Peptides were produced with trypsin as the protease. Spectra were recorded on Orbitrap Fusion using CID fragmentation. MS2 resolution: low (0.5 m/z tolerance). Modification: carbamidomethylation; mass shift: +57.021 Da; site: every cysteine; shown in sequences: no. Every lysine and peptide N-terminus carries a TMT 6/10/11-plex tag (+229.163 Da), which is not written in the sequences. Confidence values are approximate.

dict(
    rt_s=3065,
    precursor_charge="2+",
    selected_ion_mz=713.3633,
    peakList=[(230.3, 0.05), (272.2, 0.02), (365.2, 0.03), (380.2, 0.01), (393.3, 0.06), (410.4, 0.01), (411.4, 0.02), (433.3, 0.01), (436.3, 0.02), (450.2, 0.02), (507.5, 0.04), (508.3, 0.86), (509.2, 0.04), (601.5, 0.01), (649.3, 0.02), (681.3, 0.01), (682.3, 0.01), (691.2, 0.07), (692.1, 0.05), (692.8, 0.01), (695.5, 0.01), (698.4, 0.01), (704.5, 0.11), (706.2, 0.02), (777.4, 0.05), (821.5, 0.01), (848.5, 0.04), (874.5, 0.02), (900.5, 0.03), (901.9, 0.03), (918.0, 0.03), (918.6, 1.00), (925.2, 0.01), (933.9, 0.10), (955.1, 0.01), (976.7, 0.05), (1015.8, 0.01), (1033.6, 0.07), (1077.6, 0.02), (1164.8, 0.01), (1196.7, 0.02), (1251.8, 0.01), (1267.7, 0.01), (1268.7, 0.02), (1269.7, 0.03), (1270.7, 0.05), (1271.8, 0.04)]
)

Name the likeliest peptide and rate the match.
YDPTAAQTSSR (secure, 99%)

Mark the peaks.
365.2: a1, 393.3: b1, 508.3: b2, 509.2: b2 isotope, 649.3: y6, 704.5: precursor-H2O++, 777.4: b5, 848.5: b6, 900.5: y9-H2O, 918.6: y9, 976.7: b7, 1033.6: y10, 1077.6: b8